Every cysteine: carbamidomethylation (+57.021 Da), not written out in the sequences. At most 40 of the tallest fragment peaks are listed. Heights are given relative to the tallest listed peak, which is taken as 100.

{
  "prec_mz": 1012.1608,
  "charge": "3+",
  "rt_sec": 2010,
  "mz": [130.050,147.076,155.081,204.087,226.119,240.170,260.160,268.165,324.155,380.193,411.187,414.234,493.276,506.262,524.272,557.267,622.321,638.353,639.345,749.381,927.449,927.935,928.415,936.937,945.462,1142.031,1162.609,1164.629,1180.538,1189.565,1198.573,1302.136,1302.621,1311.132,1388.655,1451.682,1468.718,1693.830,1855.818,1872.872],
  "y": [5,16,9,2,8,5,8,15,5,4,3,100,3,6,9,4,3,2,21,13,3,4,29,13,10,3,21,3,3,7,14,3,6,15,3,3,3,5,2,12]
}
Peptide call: ANKQDQQDPKSSSATASQPPESLPQPGLQ, 90%
Modified residues: none; Formula: C126H204N38O49; Monoisotopic mass: 3033.4639 Da; Precursor error: -1.1 ppm; Protein: Protein PRRC2B (PRRC2B, Q5JSZ5); Position in protein: 88-116; Measured neutral mass: 3033.461 Da; Termini: one end was not made by the enzyme; Order taken from the database: A1-D5, Q6-D8, P9-Q18, P19-S22, P24-Q25, P26-G27
Fragment ions: 130.050 y1-NH3 | 147.076 y1 | 155.081 int(PG) | 226.119 int(QP) | 260.160 y2 | 268.165 int(PGL) | 324.155 int(PPE) | 380.193 int(PQPG) | 411.187 int(PPES) | 414.234 y4 | 493.276 int(PQPGL) | 524.272 int(PPESL) | 557.267 b5 | 622.321 y6-NH3 | 639.345 y6 | 927.935 b18-H2O 2+ | 928.415 b8 | 936.937 b18 2+ | 1142.031 b22 2+ | 1162.609 y11 | 1189.565 b23-H2O 2+ | 1198.573 b23 2+ | 1302.621 b25-NH3 2+ | 1311.132 b25 2+ | 1872.872 b18

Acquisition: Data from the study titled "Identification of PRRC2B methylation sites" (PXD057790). Sampled organism(s): Homo sapiens. Recorded for this sample: strain: HEK 293T; extract: chymotrypsin digest. Protease used: chymotrypsin. Setup: Q Exactive, HCD.